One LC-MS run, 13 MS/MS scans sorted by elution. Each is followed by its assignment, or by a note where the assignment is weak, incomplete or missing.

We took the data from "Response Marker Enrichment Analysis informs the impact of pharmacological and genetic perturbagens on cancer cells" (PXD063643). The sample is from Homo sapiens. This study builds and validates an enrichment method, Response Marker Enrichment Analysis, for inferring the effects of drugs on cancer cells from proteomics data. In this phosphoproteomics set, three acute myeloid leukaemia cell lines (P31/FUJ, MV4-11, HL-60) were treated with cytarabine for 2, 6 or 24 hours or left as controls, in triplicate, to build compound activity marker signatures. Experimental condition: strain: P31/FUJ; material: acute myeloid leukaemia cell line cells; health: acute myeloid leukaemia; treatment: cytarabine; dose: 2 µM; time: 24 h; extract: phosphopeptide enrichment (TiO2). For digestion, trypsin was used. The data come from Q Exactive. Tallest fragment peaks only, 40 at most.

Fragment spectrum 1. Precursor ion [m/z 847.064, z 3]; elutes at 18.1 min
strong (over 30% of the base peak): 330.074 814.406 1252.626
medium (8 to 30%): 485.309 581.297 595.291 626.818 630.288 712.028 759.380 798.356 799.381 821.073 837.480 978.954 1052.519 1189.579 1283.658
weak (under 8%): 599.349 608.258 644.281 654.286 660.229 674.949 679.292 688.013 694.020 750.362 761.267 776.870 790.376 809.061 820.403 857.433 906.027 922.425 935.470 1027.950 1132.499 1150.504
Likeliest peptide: RAS[Phospho]AAAAAGGGATGHPGGGQGAENPAGLK
Confidence: 0.60
Observed mass: 2538.170 Da
Labelled peaks: 1252.626 y14+; 814.406 precursor-H3PO4+++; 626.818 y14++; 978.954 b24-H3PO4++; 1052.519 b14-H3PO4+; 1189.579 b15-H3PO4+; 595.291 b15-H3PO4++; 485.309 y5+; 644.281 b15++; 1150.504 b14+; 1132.499 b14-H2O+; 1027.950 b24++; 599.349 y6+; 922.425 y22-NH3++; 679.292 b7+; 608.258 b6+

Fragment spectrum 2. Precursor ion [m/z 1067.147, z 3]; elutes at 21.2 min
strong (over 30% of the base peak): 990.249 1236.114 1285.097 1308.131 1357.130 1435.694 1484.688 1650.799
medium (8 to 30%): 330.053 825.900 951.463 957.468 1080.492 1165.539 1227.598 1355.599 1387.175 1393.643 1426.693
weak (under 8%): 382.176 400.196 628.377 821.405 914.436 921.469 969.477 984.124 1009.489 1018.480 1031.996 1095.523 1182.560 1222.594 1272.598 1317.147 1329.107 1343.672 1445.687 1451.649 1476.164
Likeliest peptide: C[Carbamidomethyl]APSAGSPAAAVGRES[Phospho]PGAAATSSSGPQAQQHR
Confidence: 0.90
PTMs: carbamidomethylation on C1 and phosphorylation on S16; Calculated monoisotopic mass: 3198.4262 Da; Source protein: 7SK snRNA methylphosphate capping enzyme (MEPCE, Q7L2J0); Observed mass: 3198.419 Da
Labelled peaks: 1435.694 y31-H3PO4++; 1236.114 y26-H3PO4++; 1285.097 y26++; 1308.131 y28-H3PO4++; 1484.688 y31++; 1357.130 y28++; 1650.799 y17+; 825.900 y17++; 1387.175 y30-H3PO4++; 1080.492 y21++; 1165.539 y23++; 1451.649 b16-H3PO4+; 921.469 y8+; 1476.164 y31-NH3++; 1182.560 y11+; 1095.523 y10+; 1343.672 y29-H3PO4++

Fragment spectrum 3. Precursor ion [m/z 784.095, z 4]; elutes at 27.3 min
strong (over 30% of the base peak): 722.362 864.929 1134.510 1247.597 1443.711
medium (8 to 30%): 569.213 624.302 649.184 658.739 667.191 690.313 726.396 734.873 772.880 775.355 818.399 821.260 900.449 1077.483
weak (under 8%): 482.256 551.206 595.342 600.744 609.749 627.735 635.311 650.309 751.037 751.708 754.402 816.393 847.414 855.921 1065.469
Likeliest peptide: SHMS[Phospho]GSPGPGGSNTAPSTPVIGGSDKPGMEEK
Confidence: 0.35
Runners-up: SHMSGS[Phospho]PGPGGSNTAPSTPVIGGSDKPGMEEK 0.30; S[Phospho]HMSGSPGPGGSNTAPSTPVIGGSDKPGMEEK 0.20
The fragments leave the site open.
Source protein: Extended synaptotagmin-2 (ESYT2, A0FGR8); Observed mass: 3132.351 Da
Labelled peaks (best match): 864.929 y17++; 1134.510 y11+; 722.362 y14++; 1443.711 y14+; 1247.597 y12+; 690.313 y6+; 900.449 y18++; 649.184 b6-H2O+; 667.191 b6+; 772.880 y15++; 821.260 b8+; 1077.483 y10+; 624.302 y12++; 818.399 y7+; 569.213 b6-H3PO4+; 658.739 b14-H2O++; 816.393 y16++; 855.921 y17-H2O++; 595.342 internal-PSTPVI

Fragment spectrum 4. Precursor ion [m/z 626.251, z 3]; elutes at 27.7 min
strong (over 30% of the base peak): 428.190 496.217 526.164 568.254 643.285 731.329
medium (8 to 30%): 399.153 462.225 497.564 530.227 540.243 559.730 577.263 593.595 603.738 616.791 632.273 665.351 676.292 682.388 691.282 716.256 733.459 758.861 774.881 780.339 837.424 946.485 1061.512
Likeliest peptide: RS[Phospho]SDPWSNSHFPHEN
Confidence: 0.65
Runners-up: RSS[Phospho]DPWSNSHFPHEN 0.25
The fragments leave the site open.
Source protein: Transmembrane protein 131 (TMEM131, Q92545); Observed mass: 1875.731 Da
Labelled peaks (best match): 428.190 b4-H3PO4+; 496.217 y4+; 526.164 b4+; 643.285 y5+; 593.595 precursor-H3PO4+++; 691.282 b11++; 676.292 y11++; 780.339 y6+

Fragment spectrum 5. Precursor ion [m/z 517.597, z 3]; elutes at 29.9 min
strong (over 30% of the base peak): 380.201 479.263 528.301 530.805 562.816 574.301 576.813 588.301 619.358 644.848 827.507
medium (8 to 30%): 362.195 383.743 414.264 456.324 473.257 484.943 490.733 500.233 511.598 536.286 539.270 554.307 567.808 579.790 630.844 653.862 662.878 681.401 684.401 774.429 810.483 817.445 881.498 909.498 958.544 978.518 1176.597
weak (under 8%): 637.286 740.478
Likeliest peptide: QSLS[Phospho]PMSQRPVLK
Confidence: 0.99
PTMs: phosphorylation on S4; Calculated monoisotopic mass: 1549.7688 Da; Source protein: Protein diaphanous homolog 3 (DIAPH3, Q9NSV4); Observed mass: 1549.769 Da
Labelled peaks: 528.301 y9++; 827.507 y7+; 562.816 y10-H3PO4++; 619.358 y11-H3PO4++; 958.544 y8+; 414.264 y7++; 456.324 y4+; 511.598 precursor-H2O+++; 662.878 y12-H3PO4++; 810.483 y7-NH3+; 484.943 precursor-H3PO4+++; 653.862 b12-H3PO4++; 637.286 b11-H2O++; 740.478 y6+

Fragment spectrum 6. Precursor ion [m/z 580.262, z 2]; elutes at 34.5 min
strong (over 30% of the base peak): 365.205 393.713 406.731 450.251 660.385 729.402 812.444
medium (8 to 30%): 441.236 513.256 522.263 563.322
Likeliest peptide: SGSTS[Phospho]PLGFAR
Confidence: 0.90
PTMs: phosphorylation on S5; Calculated monoisotopic mass: 1158.5071 Da; Source protein: Serine/threonine-protein kinase ULK1 (ULK1, O75385); Observed mass: 1158.509 Da
Labelled peaks: 660.385 y6+; 450.251 y4+; 365.205 y7-H3PO4++; 729.402 y7-H3PO4+; 563.322 y5+

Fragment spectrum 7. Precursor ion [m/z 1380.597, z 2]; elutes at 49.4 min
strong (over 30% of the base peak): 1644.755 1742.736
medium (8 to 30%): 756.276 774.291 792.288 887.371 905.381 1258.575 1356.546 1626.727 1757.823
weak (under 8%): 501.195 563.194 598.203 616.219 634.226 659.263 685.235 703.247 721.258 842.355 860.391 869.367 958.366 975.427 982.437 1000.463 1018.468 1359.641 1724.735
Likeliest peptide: DSGSDTASAIIPSTTPSVDS[Phospho]DDESVVK
Confidence: 0.45
Runners-up: DSGSDTASAIIPSTTPSVDSDDES[Phospho]VVK 0.40
The fragments leave the site open.
Source protein: Rab11 family-interacting protein 1 (RAB11FIP1, Q6WKZ4); Observed mass: 2759.179 Da
Labelled peaks (best match): 1644.755 y16-H3PO4+; 1742.736 y16+; 1258.575 y12-H3PO4+; 905.381 b10+; 1757.823 y17-H3PO4+; 887.371 b10-H2O+; 1356.546 y12+; 774.291 b9-H2O+; 792.288 b9+; 1724.735 y16-H2O+; 975.427 y9-H3PO4+; 703.247 b8-H2O+; 1000.463 b11-H2O+; 616.219 b7-H2O+; 634.226 b7+; 1018.468 b11+; 1359.641 y13-H3PO4+; 721.258 b8+; 563.194 b6+; 958.366 y8+; 860.391 y8-H3PO4+

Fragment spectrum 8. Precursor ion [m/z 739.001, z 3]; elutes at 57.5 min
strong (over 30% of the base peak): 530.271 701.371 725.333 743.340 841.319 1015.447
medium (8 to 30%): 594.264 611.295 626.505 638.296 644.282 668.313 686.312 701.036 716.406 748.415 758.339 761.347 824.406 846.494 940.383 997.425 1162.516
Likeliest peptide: QQVSWEQEFLVGSS[Phospho]PGGSGR
Confidence: 0.80
Runners-up: QQVSWEQEFLVGS[Phospho]SPGGSGR 0.10
The fragments leave the site open.
Source protein: Spindlin interactor and repressor of chromatin-binding protein (SPINDOC, Q9BUA3); Observed mass: 2213.981 Da
Labelled peaks (best match): 743.340 y9-H3PO4+; 841.319 y9+; 530.271 y6+; 1015.447 b8+; 940.383 y10+; 997.425 b8-H2O+; 1162.516 b9+; 758.339 b6+; 611.295 b5-H2O+; 686.312 y8-H3PO4+

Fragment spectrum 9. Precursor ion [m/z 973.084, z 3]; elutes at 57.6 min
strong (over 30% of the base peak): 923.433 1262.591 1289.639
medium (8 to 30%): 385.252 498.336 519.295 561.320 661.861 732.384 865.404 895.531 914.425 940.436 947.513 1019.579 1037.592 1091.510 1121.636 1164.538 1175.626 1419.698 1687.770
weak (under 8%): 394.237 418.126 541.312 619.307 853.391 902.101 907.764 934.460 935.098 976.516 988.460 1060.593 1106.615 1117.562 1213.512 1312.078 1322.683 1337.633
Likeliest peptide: KS[Phospho]PVFS[Phospho]DEDSDLDFDISKLEQQSK
Confidence: 0.55
Runners-up: KS[Phospho]PVFSDEDS[Phospho]DLDFDISKLEQQSK 0.30
The fragments leave the site open.
Source protein: U3 small nucleolar ribonucleoprotein protein MPP10 (MPHOSPH10, O00566); Observed mass: 2916.230 Da
Labelled peaks (best match): 1262.591 y22-H3PO4++; 1164.538 y20-H3PO4++; 940.436 precursor-H3PO4+++; 947.513 y8+; 732.384 y6+; 1175.626 y10+; 661.861 y11++; 1419.698 y12-H2O+; 619.307 y5+; 1322.683 y11+; 541.312 b5-H3PO4+; 394.237 b4-H3PO4+; 1213.512 y20++; 1060.593 y9+; 934.460 y16++

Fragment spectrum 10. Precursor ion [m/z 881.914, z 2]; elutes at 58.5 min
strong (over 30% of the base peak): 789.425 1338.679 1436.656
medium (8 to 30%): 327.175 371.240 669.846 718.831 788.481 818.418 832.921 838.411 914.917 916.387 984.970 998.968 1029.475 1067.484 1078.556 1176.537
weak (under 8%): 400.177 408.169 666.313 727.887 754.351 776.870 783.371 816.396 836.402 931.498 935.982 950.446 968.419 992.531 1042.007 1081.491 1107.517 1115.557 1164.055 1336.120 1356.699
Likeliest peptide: SPAAPYFLGSSFS[Phospho]PVR
Confidence: 0.65
Runners-up: SPAAPYFLGSS[Phospho]FSPVR 0.15; SPAAPYFLGS[Phospho]SFSPVR 0.10
The fragments leave the site open.
Source protein: Wee1-like protein kinase (WEE1, P30291); Observed mass: 1761.813 Da
Labelled peaks (best match): 1436.656 y12+; 1338.679 y12-H3PO4+; 916.387 y8+; 1176.537 y10+; 818.418 y8-H3PO4+; 832.921 precursor-H3PO4++; 1029.475 y9+; 718.831 y12++; 371.240 y3+; 669.846 y12-H3PO4++; 1078.556 y10-H3PO4+; 931.498 y9-H3PO4+; 754.351 y13++

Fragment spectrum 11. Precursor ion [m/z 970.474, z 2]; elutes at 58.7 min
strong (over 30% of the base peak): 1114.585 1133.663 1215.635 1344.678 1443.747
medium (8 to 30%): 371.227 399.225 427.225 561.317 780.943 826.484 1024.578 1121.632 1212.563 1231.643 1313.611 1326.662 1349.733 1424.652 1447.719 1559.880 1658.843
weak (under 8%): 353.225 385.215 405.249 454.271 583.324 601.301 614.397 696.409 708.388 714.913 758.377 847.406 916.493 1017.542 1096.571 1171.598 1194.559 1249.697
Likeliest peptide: LDGLVETPTGYIES[Phospho]LPR
Confidence: 0.99
PTMs: phosphorylation on S14; Calculated monoisotopic mass: 1938.9340 Da; Source protein: Nucleosome assembly protein 1-like 1 (NAP1L1, P55209); Observed mass: 1938.933 Da
Labelled peaks: 1114.585 y10-H3PO4+; 1344.678 y12-H3PO4+; 1215.635 y11-H3PO4+; 1443.747 y13-H3PO4+; 1212.563 y10+; 1424.652 y12-H2O+; 371.227 a4+; 1313.611 y11+; 399.225 b4+; 1194.559 y10-H2O+; 583.324 y5-H3PO4+; 916.493 y8-H3PO4+; 696.409 y6-H3PO4+; 1017.542 y9-H3PO4+; 847.406 y15-H2O++; 454.271 y4-H3PO4+

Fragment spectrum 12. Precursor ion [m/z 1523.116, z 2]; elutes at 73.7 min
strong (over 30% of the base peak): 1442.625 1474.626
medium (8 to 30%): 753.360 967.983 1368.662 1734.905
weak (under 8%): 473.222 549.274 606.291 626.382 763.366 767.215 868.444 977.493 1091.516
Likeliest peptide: [Acetyl]-MEDSM[Oxidation]DMDMS[Phospho]PLRPQNYLFGC[Carbamidomethyl]ELK
Confidence: 0.60
Runners-up: [Acetyl]-M[Oxidation]EDSMDMDMS[Phospho]PLRPQNYLFGC[Carbamidomethyl]ELK 0.25; [Acetyl]-MEDSMDM[Oxidation]DMS[Phospho]PLRPQNYLFGC[Carbamidomethyl]ELK 0.05
The fragments leave the site open.
Source protein: Nucleophosmin (NPM1, P06748); Observed mass: 3044.217 Da
Labelled peaks (best match): 1368.662 y11+; 1734.905 y14+; 967.983 y16-H3PO4++; 753.360 y6+; 606.291 y5+; 549.274 y4+; 767.215 b6+

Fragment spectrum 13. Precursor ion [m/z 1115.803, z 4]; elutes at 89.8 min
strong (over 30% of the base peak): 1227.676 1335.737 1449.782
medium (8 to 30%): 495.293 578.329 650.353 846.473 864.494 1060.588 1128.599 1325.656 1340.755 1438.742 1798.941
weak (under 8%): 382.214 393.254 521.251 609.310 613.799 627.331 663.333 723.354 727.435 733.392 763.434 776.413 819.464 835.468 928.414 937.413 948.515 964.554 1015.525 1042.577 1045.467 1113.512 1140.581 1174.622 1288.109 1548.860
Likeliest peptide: GQPVLT[Phospho]PPDQLVIANIDQSDFEGFSYVNPQFVHPILQSAV
Confidence: 0.90
PTMs: phosphorylation on T6; Calculated monoisotopic mass: 4459.1777 Da; Source protein: Protein kinase C alpha type (PRKCA, P17252); Observed mass: 4459.183 Da
Labelled peaks: 1335.737 y12+; 1449.782 y13+; 1227.676 b12-H3PO4+; 1798.941 y16+; 1340.755 b13-H3PO4+; 1128.599 b11-H3PO4+; 846.473 y8-H2O+; 578.329 b6-H3PO4+; 1325.656 b12+; 650.353 internal-PPDQLV; 495.293 b5+; 864.494 y8+; 1438.742 b13+; 1548.860 y14+; 382.214 b4+; 1015.525 b10-H3PO4+; 727.435 y7+; 1113.512 b10+